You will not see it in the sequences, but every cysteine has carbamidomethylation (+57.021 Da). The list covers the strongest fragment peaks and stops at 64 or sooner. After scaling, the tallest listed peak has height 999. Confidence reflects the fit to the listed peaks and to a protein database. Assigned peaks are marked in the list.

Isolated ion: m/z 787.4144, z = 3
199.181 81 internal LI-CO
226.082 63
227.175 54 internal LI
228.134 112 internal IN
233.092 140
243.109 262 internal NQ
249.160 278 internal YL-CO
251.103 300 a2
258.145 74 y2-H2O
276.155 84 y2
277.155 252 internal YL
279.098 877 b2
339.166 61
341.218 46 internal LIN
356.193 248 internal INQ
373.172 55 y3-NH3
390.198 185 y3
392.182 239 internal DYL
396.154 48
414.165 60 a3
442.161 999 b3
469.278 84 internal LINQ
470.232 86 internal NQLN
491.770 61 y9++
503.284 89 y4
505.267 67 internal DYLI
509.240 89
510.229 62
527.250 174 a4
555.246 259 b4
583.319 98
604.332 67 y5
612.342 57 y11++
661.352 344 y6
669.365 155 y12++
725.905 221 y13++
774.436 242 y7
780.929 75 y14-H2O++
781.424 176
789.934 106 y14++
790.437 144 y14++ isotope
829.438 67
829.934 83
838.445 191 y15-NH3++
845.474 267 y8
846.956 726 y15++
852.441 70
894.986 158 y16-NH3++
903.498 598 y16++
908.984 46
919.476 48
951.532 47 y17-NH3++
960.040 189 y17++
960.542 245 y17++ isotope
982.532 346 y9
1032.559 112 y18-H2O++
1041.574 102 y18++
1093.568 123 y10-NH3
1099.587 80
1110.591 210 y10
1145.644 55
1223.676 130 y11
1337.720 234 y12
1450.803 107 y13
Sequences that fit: {"YDYLINQLNIQHALGTLNEK": "high"}
Molecular formula: C106H166N28O33
Theoretical neutral mass: 2359.2172 Da
Share of listed intensity explained: 90%
Bond coverage: 17 of 19
Measured neutral mass: 2359.221 Da

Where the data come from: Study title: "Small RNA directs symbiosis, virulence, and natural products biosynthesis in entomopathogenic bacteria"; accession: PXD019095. The sample originates from Photorhabdus laumondii. The digest was prepared with trypsin. What were the spectra measured on? Q Exactive.